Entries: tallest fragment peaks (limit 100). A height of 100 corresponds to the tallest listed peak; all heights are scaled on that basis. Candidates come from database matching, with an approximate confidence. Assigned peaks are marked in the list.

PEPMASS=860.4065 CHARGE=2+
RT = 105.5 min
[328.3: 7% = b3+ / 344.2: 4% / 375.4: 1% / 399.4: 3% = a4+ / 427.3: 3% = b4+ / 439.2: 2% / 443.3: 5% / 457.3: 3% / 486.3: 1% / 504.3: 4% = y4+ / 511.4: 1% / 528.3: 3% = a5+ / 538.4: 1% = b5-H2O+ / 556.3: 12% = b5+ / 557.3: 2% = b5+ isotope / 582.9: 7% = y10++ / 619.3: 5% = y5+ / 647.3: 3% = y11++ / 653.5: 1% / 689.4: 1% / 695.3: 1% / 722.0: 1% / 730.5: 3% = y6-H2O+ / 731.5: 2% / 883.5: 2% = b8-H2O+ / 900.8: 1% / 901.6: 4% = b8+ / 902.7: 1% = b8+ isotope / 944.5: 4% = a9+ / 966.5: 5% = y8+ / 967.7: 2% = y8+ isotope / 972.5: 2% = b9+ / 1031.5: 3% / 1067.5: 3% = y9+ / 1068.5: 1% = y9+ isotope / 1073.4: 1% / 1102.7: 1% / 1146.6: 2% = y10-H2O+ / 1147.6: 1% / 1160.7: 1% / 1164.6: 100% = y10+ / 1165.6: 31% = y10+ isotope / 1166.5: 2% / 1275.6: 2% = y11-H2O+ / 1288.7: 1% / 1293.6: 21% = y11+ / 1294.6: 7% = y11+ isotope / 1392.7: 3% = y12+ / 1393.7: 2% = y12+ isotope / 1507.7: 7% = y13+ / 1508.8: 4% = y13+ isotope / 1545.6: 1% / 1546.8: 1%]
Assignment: VIDVEPTFAEDEAER
Posterior probability: 0.99
Mods: none | Precursor error: -0.8 ppm | Share of listed intensity explained: 87% | Cleavages seen: 10 of 14 | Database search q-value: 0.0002 | Precursor neutral mass: 1718.798 Da

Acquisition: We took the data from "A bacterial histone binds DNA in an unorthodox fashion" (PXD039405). Enzyme used for proteolysis: trypsin. Fragmentation by CID. Fragments were measured at unit resolution, so match them within 0.5 m/z.